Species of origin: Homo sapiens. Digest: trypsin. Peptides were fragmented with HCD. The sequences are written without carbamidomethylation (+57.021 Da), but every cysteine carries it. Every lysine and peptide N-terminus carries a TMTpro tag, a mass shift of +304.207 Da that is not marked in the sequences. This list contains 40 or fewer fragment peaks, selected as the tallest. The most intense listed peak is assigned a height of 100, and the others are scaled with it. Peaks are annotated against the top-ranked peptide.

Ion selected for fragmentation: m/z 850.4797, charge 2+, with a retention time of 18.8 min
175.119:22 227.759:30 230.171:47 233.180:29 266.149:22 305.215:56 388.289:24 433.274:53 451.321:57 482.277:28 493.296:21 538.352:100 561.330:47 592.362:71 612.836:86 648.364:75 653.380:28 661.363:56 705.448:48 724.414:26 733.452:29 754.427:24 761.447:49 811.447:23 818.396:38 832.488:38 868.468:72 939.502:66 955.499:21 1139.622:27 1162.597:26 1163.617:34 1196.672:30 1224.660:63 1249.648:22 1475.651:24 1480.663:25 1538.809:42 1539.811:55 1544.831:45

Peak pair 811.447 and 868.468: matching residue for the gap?
That is a gap of 57.021, so it matches glycine (G) (residue mass 57.021).

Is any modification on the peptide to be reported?
No.

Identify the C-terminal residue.
Lysine, symbol K.

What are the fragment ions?
mz,ion
451.321,y1
538.352,y2
653.380,y3
724.414,y4
811.447,y5
868.468,y6
939.502,y7
1139.622,y9
433.274,b1
561.330,b2
648.364,b3
761.447,b4
832.488,b5
1162.597,b9
1249.648,b10
733.452,a4
305.215,tag ion

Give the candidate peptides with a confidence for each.
1. QQSIAGSADSK, probability 0.99

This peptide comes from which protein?
Aminoacyl tRNA synthase complex-interacting multifunctional protein 1 (AIMP1, Q12904), residues 138 to 148.